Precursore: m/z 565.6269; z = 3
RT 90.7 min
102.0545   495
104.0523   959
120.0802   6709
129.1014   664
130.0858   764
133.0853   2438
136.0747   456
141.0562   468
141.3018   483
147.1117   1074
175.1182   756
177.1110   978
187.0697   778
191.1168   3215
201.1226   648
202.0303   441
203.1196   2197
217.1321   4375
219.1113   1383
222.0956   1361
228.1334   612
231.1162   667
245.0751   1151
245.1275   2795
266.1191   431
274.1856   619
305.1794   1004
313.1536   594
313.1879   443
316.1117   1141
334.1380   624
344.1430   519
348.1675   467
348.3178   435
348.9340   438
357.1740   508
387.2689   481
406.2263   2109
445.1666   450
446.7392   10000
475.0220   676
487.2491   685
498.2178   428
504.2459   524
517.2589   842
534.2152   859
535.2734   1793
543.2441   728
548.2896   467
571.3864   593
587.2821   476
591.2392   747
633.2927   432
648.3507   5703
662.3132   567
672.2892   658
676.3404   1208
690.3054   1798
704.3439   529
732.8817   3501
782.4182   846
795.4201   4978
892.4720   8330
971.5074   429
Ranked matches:
#1 AFADEVGIPFLETSAK (prob. 99%)
Chemical formula: C78H119N17O25; Monoisotopic mass: 1693.8563 Da; Mass error: +1.5 ppm; Explained intensity: 70%; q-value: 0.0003; Measured neutral mass: 1693.859 Da; Residues the ladder does not order: A1-F2, A3-E5, V6-G7, S14-A15
Fragment ions:
102.0545   495 [imm. E]
104.0523   959 [none]
120.0802   6709 [imm. F]
129.1014   664 [y1-H2O]
130.0858   764 [y1-NH3]
133.0853   2438 [none]
136.0747   456 [none]
141.0562   468 [none]
141.3018   483 [none]
147.1117   1074 [y1]
175.1182   756 [none]
177.1110   978 [none]
187.0697   778 [internal AD]
191.1168   3215 [a2]
201.1226   648 [y2-NH3]
202.0303   441 [none]
203.1196   2197 [none]
217.1321   4375 [internal PF-CO]
219.1113   1383 [b2]
222.0956   1361 [none]
228.1334   612 [none]
231.1162   667 [none]
245.0751   1151 [internal DE]
245.1275   2795 [internal PF]
266.1191   431 [none]
274.1856   619 [none]
305.1794   1004 [y3]
313.1536   594 [none]
313.1879   443 [none]
316.1117   1141 [internal ADE]
334.1380   624 [internal FAD]
344.1430   519 [internal DEV]
348.1675   467 [none]
348.3178   435 [none]
348.9340   438 [none]
357.1740   508 [none]
387.2689   481 [none]
406.2263   2109 [y4]
445.1666   450 [none]
446.7392   10000 [y8++]
475.0220   676 [none]
487.2491   685 [internal PFLE]
498.2178   428 [none]
504.2459   524 [none]
517.2589   842 [y5-H2O]
534.2152   859 [b5]
535.2734   1793 [y5]
543.2441   728 [none]
548.2896   467 [none]
571.3864   593 [none]
587.2821   476 [none]
591.2392   747 [none]
633.2927   432 [none]
648.3507   5703 [y6]
662.3132   567 [a7]
672.2892   658 [b7-H2O]
676.3404   1208 [none]
690.3054   1798 [b7]
704.3439   529 [none]
732.8817   3501 [none]
782.4182   846 [none]
795.4201   4978 [y7]
892.4720   8330 [y8]
971.5074   429 [none]

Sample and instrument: The material is from Marchantia polymorpha. Sample details: run type: fraction series; material: thallus with rhizoids; pooled conditions: Tak-1, Tak-2, Mpfer-1, Mpmri-1; extract: strong cation exchange fractionation; fraction: SCX fraction 6. The peptides result from digestion with trypsin. Recorded with HCD fragmentation (instrument: Q Exactive Plus).